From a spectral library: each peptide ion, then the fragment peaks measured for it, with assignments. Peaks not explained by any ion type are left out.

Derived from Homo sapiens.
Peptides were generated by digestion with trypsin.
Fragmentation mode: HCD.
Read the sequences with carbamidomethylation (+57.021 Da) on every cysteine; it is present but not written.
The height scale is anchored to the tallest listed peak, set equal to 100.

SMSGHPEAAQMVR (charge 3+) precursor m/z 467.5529
101.072/2.8 = imm. Q
104.054/100.0 = imm. M
110.072/16.7 = imm. H
175.119/3.9 = y1
191.085/16.8 = a2
219.080/2.6 = b2
264.109/5.2 = SGH-H2O internal
282.120/14.8 = SGH internal
451.234/3.9 = y8++
519.763/2.6 = y9++
533.288/1.8 = y4
591.789/11.1 = y11++
604.327/3.3 = y5
804.405/4.4 = y7
901.457/33.6 = y8
Confidence in the match: 99%

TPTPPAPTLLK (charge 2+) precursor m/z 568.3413
129.103/14.5 = y1-H2O
147.113/9.7 = y1
171.113/41.9 = a2
181.098/9.8 = b2-H2O
199.108/54.3 = b2
300.156/18.6 = b3
370.240/7.5 = y7++
418.766/82.5 = y8++
460.286/8.9 = y9-H2O++
571.383/20.6 = y5
642.419/7.5 = y6
739.473/60.2 = y7
836.526/100.0 = y8
937.566/21.4 = y9
Confidence in the match: 99%

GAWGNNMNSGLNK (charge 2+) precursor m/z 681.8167
101.072/4.9 = a2
129.067/3.7 = b2
129.103/13.6 = y1-H2O
147.113/10.1 = y1
159.092/100.0 = imm. W
261.156/20.9 = y2
315.145/6.0 = b3
372.167/7.1 = b4
431.261/9.9 = y4
518.294/13.0 = y5
583.228/3.9 = b6-NH3
609.273/8.6 = y11-NH3++
617.786/7.3 = y11++
632.337/17.4 = y6
673.299/3.6 = precursor-NH3++
763.378/12.7 = y7
860.396/4.2 = y8-NH3
877.418/17.3 = y8
991.466/18.8 = y9
1031.461/9.8 = y10-NH3
1048.485/51.6 = y10
1234.570/3.7 = y11
Confidence in the match: 99%